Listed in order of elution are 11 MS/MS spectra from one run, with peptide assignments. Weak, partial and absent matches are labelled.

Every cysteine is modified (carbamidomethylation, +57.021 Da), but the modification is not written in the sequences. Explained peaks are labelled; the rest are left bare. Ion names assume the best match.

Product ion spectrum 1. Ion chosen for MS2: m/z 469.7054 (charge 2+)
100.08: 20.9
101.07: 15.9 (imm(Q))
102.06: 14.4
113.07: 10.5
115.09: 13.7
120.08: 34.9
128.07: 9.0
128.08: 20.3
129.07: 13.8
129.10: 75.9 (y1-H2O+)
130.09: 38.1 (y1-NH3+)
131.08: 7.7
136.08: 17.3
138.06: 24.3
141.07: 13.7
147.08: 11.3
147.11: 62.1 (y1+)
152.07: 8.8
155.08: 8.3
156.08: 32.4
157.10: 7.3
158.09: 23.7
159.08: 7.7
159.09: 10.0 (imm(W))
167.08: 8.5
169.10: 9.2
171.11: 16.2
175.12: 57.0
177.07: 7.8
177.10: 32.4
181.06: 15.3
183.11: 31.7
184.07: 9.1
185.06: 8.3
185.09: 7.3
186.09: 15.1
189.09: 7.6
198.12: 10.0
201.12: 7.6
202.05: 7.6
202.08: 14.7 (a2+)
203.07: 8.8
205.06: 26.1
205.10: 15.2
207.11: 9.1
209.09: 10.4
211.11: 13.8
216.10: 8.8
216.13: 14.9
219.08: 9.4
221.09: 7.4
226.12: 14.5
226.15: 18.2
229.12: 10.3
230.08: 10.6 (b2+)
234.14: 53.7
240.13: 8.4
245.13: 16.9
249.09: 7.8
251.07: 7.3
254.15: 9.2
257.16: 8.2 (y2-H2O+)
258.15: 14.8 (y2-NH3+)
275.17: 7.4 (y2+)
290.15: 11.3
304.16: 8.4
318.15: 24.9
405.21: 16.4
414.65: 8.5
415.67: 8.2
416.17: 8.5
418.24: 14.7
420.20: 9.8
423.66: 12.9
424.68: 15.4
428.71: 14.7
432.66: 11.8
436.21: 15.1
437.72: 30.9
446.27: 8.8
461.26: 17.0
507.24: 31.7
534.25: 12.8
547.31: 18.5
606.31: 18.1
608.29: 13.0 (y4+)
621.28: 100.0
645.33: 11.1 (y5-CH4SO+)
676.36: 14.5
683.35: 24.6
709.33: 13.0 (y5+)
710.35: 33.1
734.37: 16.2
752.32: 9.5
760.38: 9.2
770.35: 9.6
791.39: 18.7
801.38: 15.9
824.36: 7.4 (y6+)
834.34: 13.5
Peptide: NDTM[Oxidation]WQK
Assignment confidence: 90%
Chemical formula: C39H59N11O14S
Precursor mass error: -0.1 ppm
Backbone bonds with an ion: 5 of 6

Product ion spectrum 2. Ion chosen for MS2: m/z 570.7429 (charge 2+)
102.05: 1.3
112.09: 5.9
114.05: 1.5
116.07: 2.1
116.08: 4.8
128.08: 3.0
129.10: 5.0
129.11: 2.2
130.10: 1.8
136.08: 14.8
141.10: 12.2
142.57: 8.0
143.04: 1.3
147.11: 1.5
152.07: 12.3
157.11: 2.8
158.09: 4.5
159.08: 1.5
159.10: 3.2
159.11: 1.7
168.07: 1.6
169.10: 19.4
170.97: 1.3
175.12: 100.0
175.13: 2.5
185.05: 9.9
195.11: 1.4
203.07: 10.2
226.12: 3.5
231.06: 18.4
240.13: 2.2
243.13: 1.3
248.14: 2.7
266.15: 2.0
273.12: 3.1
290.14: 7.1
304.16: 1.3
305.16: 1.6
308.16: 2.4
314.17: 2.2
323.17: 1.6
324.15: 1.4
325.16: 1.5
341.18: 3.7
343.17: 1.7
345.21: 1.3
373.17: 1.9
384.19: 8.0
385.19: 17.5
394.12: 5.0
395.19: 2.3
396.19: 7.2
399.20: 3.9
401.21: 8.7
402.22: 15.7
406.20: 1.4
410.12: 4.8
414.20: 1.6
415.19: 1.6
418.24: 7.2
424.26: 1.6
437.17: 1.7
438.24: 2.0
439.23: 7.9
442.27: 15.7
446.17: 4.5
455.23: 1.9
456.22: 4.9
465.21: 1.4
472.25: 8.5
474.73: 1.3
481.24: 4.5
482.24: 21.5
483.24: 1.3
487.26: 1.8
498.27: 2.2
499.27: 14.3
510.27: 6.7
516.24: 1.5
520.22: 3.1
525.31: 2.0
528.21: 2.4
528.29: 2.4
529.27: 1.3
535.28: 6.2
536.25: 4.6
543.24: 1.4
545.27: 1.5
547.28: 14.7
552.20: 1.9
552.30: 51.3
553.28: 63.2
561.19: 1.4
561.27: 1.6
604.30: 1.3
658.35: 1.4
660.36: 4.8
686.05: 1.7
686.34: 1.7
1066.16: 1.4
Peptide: none found

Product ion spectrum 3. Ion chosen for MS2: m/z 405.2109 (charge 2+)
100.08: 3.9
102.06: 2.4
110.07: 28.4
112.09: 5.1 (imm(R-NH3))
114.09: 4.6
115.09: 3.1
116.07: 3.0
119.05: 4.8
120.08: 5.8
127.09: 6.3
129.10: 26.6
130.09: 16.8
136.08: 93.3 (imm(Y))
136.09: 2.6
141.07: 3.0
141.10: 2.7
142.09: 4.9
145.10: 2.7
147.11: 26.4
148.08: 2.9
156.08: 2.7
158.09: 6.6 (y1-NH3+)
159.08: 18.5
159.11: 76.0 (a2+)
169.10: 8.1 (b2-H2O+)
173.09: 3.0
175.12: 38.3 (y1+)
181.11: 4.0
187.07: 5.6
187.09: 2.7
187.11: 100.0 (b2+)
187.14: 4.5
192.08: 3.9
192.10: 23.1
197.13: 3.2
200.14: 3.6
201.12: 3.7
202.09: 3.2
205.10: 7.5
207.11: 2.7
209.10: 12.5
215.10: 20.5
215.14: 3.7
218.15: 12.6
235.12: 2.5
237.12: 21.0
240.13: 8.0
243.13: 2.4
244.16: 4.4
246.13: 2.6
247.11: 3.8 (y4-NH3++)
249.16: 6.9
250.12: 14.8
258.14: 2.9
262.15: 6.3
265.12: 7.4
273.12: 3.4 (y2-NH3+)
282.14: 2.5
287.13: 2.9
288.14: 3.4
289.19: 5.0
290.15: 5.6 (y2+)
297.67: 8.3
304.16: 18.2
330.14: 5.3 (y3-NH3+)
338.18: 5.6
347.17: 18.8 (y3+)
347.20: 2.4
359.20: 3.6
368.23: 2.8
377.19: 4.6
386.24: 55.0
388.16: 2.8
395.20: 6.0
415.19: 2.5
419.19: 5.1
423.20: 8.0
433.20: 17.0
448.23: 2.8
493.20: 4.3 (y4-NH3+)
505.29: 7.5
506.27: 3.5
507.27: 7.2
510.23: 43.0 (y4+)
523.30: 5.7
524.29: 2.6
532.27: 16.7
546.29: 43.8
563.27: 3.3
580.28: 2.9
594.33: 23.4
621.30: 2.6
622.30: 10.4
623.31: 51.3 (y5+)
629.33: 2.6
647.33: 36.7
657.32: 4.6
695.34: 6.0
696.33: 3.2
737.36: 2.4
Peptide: SVIYGDR
Assignment confidence: 85%
Other contenders: another sequence or form (15%)
Chemical formula: C35H56N10O12
Precursor mass error: -0.8 ppm
Backbone bonds with an ion: 5 of 6

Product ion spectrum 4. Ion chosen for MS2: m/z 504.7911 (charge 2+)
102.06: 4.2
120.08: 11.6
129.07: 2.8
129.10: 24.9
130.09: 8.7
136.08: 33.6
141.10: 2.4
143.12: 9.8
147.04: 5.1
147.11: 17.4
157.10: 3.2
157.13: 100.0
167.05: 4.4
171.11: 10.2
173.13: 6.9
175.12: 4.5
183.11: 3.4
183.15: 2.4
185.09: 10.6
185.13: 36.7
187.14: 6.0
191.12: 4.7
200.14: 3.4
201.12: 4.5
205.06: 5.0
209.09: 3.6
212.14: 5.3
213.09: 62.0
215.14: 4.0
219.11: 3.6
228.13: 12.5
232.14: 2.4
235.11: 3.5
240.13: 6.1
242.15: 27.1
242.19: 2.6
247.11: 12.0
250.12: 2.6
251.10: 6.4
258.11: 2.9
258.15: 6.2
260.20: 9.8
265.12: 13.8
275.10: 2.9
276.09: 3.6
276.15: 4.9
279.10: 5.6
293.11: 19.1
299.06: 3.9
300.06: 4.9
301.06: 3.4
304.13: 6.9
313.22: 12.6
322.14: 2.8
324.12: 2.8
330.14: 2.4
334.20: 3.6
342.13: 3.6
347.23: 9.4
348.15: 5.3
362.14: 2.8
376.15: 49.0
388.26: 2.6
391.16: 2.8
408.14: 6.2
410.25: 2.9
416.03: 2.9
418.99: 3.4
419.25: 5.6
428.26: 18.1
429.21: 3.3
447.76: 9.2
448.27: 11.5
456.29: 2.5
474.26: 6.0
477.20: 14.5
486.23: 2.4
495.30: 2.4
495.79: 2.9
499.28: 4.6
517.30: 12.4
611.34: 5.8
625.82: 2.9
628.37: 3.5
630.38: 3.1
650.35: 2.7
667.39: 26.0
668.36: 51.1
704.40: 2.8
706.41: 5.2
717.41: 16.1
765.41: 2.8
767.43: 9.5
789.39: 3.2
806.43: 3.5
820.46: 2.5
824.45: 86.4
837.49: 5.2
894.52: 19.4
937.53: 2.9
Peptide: no confident match

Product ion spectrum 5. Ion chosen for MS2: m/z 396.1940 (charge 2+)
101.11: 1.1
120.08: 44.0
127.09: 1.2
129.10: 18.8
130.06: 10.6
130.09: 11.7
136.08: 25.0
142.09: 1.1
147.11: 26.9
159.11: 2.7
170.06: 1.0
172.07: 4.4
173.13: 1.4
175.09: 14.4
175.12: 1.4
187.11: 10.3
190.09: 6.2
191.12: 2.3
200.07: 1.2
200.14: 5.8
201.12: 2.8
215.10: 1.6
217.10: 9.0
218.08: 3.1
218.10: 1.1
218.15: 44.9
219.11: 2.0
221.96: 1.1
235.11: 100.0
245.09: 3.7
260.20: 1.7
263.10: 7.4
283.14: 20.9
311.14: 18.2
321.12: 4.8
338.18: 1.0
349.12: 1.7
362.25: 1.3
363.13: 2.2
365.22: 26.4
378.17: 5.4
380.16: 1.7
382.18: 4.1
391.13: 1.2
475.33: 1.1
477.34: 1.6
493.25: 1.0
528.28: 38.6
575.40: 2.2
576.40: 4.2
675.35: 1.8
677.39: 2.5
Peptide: unassigned

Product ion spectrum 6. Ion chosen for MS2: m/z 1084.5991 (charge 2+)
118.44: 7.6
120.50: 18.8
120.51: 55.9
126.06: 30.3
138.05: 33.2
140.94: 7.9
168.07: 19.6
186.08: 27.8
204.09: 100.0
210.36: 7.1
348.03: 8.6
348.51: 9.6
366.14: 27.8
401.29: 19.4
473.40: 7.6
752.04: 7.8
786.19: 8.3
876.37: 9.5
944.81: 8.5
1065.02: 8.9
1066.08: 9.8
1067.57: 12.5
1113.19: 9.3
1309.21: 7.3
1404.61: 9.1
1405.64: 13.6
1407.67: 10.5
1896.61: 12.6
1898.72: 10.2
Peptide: no confident match

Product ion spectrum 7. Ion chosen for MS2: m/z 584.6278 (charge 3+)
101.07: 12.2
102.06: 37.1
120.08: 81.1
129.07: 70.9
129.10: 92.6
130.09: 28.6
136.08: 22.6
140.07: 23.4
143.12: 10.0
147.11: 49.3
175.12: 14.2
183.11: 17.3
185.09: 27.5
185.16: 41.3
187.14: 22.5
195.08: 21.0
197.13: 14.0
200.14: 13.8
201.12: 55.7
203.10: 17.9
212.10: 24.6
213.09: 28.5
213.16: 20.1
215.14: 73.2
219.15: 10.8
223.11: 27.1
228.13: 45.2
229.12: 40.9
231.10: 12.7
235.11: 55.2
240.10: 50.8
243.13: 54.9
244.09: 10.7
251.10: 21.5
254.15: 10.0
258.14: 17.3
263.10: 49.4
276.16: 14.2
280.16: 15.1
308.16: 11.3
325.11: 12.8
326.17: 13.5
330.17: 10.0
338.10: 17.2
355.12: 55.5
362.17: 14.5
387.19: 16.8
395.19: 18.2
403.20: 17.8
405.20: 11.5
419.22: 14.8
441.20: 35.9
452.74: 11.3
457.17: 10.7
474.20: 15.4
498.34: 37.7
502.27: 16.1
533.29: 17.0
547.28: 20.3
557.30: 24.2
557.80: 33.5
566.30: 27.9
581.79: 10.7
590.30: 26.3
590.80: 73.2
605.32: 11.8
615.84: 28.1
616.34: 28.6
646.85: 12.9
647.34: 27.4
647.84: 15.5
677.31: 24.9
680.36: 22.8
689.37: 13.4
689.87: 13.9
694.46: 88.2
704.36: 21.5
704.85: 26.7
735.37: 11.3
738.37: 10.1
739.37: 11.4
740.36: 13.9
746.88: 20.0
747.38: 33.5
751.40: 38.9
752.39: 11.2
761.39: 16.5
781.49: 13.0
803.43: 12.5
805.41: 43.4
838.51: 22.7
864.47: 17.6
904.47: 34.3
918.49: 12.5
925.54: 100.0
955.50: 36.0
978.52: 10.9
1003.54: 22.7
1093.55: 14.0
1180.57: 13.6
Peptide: no confident match

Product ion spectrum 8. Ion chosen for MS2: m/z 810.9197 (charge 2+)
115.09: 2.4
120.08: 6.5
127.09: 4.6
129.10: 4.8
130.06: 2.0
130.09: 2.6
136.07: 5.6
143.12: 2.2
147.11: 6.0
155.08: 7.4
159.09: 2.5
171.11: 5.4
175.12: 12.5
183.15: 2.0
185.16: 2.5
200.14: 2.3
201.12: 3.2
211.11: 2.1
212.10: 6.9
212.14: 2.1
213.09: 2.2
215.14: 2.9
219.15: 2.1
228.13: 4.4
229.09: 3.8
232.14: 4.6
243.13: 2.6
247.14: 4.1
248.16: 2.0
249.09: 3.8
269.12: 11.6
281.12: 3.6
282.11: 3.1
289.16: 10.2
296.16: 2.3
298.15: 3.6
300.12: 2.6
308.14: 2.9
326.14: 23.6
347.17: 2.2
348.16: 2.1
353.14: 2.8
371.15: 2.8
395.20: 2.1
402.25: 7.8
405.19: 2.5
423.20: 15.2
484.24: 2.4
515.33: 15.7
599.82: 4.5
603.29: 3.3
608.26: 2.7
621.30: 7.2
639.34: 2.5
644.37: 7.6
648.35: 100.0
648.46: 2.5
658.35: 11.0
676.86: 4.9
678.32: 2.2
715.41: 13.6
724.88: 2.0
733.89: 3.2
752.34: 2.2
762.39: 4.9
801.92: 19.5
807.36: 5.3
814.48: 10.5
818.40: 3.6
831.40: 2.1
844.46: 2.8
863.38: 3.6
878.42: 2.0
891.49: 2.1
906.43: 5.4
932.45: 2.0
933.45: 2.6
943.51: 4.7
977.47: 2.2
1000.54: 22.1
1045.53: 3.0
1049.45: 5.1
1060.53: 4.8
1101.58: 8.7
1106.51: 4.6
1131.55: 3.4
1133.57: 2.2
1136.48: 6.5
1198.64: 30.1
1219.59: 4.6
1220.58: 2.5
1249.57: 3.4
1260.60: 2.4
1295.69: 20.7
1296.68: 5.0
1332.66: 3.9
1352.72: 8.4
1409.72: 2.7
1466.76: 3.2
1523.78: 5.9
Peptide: none found

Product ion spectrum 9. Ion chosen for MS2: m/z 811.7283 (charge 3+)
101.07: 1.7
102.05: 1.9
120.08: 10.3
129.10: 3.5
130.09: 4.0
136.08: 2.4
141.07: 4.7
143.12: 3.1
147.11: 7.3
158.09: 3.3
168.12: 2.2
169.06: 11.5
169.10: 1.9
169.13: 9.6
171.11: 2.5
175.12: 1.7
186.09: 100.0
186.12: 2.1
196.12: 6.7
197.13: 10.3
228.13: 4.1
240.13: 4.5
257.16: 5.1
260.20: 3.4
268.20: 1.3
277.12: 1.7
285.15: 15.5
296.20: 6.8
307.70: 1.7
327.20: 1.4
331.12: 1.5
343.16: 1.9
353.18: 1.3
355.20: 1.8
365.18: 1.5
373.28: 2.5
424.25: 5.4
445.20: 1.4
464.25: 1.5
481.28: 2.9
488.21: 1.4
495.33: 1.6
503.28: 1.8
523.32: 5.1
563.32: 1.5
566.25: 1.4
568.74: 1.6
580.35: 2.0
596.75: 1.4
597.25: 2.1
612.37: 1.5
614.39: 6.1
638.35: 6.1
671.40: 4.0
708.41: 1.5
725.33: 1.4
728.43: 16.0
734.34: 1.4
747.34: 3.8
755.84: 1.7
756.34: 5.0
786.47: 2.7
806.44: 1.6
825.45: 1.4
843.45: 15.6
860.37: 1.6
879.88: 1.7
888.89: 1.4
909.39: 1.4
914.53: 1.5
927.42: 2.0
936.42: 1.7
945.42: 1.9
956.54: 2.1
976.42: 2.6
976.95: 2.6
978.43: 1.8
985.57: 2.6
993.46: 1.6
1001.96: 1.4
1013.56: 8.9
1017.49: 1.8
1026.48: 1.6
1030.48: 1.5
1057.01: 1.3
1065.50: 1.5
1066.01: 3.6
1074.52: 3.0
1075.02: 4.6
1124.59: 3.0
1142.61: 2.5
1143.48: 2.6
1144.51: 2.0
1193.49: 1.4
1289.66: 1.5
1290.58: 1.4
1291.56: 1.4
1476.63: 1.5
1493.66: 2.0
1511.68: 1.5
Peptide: unidentified

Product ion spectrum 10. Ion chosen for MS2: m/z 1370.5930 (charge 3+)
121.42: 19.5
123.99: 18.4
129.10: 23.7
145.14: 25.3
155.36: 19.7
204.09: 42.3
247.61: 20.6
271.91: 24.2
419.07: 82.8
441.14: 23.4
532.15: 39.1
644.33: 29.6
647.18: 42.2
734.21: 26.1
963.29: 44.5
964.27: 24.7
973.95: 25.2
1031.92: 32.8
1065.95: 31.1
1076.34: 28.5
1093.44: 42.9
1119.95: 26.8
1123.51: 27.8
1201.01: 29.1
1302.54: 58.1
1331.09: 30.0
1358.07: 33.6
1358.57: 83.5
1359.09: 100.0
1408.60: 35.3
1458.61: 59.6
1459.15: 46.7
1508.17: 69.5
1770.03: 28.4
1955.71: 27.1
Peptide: no reliable match

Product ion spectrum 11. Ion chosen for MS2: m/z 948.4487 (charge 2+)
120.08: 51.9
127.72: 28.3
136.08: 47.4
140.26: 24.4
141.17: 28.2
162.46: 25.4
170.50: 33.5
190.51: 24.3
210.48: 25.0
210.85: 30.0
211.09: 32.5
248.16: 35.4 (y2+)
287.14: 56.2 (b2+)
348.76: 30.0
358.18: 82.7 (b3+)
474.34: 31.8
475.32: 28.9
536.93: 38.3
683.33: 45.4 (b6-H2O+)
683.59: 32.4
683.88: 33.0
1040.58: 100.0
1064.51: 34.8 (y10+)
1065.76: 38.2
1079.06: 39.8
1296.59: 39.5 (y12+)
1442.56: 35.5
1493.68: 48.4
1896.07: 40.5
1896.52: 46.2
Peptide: [Acetyl]-MLALETMAEEEITGSTK
Assignment confidence: 60%
Other contenders: another sequence or form (40%)

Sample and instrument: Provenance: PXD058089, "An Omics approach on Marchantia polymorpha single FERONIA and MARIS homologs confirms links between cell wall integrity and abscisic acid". Organism(s): Marchantia polymorpha. Recorded for this sample: run type: fraction series; material: thallus with rhizoids; pooled conditions: Tak-1, Tak-2, Mpfer-1, Mpmri-1; extract: strong cation exchange fractionation; fraction: SCX fraction 5. The peptides come from proteins digested with trypsin. MS instrument: Q Exactive Plus | fragmentation: HCD.